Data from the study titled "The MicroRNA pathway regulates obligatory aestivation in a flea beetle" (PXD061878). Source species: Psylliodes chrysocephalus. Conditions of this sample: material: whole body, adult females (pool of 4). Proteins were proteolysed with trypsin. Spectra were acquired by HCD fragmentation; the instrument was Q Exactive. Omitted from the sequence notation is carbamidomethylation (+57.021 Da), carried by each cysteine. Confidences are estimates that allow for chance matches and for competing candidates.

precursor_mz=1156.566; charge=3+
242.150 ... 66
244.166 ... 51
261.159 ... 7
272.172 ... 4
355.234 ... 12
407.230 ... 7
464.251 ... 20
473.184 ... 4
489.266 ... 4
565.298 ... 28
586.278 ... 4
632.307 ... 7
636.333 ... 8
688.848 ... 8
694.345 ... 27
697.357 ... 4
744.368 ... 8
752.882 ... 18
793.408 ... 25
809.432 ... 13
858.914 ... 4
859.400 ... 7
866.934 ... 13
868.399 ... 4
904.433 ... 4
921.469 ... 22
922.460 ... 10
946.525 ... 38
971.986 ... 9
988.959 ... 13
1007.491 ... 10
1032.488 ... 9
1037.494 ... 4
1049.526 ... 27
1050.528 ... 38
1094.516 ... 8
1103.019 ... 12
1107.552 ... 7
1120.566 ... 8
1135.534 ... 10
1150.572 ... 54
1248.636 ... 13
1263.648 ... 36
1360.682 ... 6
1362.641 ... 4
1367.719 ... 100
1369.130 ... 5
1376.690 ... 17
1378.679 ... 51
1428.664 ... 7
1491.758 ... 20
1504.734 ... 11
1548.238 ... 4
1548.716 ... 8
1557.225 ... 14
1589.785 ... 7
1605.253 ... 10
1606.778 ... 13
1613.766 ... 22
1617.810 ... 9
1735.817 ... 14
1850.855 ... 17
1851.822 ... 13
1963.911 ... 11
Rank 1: LQLGSLDQHQQQQLDEDLDLTQQVETGYPK (prob. 0.99)
Mods: none; Share of listed intensity explained: 73%; Cleavages seen: 22 of 29; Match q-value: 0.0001; Source protein: Uncharacterized protein (PSYICH_LOCUS3281, A0A9P0CEZ3); Organism: Psylliodes chrysocephalus; Observed mass: 3466.676 Da; Residues the ladder does not order: L1-Q2, G4-L6, D7-Q10, P29-K30
What each peak is:
b2: 242.150
y2: 244.166
b3: 355.234
y3: 407.230
y4: 464.251
int. LDED: 473.184
y5: 565.298
b12 2+: 688.848
y6: 694.345
b13-NH3 2+: 744.368
b13 2+: 752.882
y7: 793.408
b14 2+: 809.432
b15 2+: 866.934
y8-NH3: 904.433
y8: 921.469
b16-H2O 2+: 922.460
b17 2+: 988.959
y9-NH3: 1032.488
y18-H2O 2+: 1037.494
y9: 1049.526
b19-NH3 2+: 1094.516
b19 2+: 1103.019
b10: 1120.566
y10: 1150.572
b11: 1248.636
y11: 1263.648
y12-H2O: 1360.682
y23-NH3 2+: 1362.641
b12: 1376.690
y12: 1378.679
y24 2+: 1428.664
y13: 1491.758
b13: 1504.734
y27-H2O 2+: 1548.238
y27-NH3 2+: 1548.716
y27 2+: 1557.225
y14-NH3: 1589.785
y28-NH3 2+: 1605.253
y14: 1606.778
y28 2+: 1613.766
b14: 1617.810
y15: 1735.817
y16: 1850.855
y17: 1963.911